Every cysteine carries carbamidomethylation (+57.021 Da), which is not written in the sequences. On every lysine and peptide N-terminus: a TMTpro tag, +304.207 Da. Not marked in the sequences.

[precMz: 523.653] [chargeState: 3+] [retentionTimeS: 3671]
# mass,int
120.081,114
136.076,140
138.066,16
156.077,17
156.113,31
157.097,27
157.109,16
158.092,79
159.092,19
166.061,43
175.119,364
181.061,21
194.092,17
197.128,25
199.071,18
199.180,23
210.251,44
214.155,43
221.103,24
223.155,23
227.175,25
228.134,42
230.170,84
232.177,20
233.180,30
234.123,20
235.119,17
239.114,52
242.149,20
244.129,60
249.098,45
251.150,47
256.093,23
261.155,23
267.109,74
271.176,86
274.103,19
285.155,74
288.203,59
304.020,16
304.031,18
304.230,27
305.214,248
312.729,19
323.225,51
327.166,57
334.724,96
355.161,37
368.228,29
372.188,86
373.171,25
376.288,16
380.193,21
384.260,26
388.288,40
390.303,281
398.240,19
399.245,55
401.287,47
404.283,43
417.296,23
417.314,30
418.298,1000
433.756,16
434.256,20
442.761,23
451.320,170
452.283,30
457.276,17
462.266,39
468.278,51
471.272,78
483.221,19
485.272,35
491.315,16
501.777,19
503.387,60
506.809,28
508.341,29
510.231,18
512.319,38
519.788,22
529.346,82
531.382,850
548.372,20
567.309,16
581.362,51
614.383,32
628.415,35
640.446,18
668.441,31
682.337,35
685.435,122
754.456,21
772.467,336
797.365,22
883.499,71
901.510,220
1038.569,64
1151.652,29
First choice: IIHESGVQILR
Est. probability: 99%
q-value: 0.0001; Neutral mass: 1567.937 Da
Interpreted peaks:
* 157.097 = internal GV
* 157.109 = y1-H2O+
* 158.092 = y1-NH3+
* 175.119 = y1+
* 199.180 = internal IL-CO
* 214.155 = internal QI-CO
* 223.155 = internal IH-CO
* 227.175 = internal IL
* 228.134 = internal VQ
* 239.114 = internal HE-CO
* 242.149 = internal QI
* 244.129 = internal SGV
* 249.098 = internal HE-H2O
* 251.150 = internal IH
* 256.093 = internal ESG-H2O
* 267.109 = internal HE
* 271.176 = y2-NH3+
* 274.103 = internal ESG
* 285.155 = internal GVQ
* 288.203 = y2+
* 305.214 = whole tag
* 334.724 = b3++
* 372.188 = internal SGVQ
* 373.171 = internal ESGV
* 380.193 = internal IHE
* 384.260 = y3-NH3+
* 390.303 = a1+
* 398.240 = internal GVQI
* 399.245 = b4++
* 401.287 = y3+
* 418.298 = b1+
* 433.756 = b5-H2O++
* 442.761 = b5++
* 462.266 = b6-H2O++
* 471.272 = b6++
* 503.387 = a2+
* 512.319 = y4-NH3+
* 519.788 = y9++
* 529.346 = y4+
* 531.382 = b2+
* 628.415 = y5+
* 640.446 = a3+
* 668.441 = b3+
* 685.435 = y6+
* 754.456 = y7-H2O+
* 772.467 = y7+
* 883.499 = y8-H2O+
* 901.510 = y8+
* 1038.569 = y9+
* 1151.652 = y10+

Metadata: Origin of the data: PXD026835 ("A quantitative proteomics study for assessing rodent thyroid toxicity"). Biological source: Rattus norvegicus. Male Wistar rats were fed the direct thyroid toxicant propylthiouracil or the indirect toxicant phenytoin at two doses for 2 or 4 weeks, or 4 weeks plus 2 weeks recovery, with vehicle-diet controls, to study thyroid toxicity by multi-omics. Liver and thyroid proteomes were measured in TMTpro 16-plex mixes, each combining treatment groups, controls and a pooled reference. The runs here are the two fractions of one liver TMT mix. Recorded for this sample: strain: Wistar (RjHan:WI), male; material: liver; fraction: 2. The sample was digested using trypsin. The instrument was Q Exactive HF, and the fragmentation method was HCD.